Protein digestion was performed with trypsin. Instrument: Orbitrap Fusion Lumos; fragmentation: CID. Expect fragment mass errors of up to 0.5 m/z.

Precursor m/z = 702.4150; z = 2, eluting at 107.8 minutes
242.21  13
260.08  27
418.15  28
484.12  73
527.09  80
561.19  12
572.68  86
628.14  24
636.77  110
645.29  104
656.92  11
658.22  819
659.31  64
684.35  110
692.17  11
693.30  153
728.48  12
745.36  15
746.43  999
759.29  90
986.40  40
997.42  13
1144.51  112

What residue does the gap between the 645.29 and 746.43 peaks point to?
Observed difference: 101.14. Matching residue: threonine (T). Residue mass: 101.05.

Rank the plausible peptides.
[+304.2071]-IQVTPPGFQL (confidence 99%)

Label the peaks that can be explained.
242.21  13 none
260.08  27 y2
418.15  28 b1
484.12  73 none
527.09  80 none
561.19  12 y5
572.68  86 none
628.14  24 b3-NH3
636.77  110 none
645.29  104 b3
656.92  11 none
658.22  819 y6
659.31  64 y6 13C
684.35  110 none
692.17  11 none
693.30  153 precursor-H2O++
728.48  12 none
745.36  15 none
746.43  999 b4
759.29  90 y7
986.40  40 y9
997.42  13 b7
1144.51  112 b8

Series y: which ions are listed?
y2, y5, y6, y7 and y9.